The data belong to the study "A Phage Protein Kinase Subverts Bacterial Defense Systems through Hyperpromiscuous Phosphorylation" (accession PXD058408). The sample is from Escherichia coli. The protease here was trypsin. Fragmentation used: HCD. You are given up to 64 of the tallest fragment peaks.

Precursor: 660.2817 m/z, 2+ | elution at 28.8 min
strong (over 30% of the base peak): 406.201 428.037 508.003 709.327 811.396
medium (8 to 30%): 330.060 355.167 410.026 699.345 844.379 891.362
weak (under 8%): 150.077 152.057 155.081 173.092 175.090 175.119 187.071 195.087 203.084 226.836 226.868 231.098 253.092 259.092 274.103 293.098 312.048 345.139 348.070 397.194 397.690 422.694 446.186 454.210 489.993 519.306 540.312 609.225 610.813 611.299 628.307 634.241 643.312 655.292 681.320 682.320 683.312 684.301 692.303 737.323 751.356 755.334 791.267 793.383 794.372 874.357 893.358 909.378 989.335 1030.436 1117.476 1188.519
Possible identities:
1. MASGEPLNDDDR (highly likely)
Modified residues: none; Calculated monoisotopic mass: 1318.5459 Da; Precursor error: +2.2 ppm; Explained intensity: 6%; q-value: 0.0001; Species: Escherichia coli
Assignments: 844.38 (y7), 175.12 (y1), 1117.48 (y10), 422.69 (y7(2+)), 175.09 (a2), 634.24 (y5), 1030.44 (y9), 1188.52 (y11), 203.08 (b2)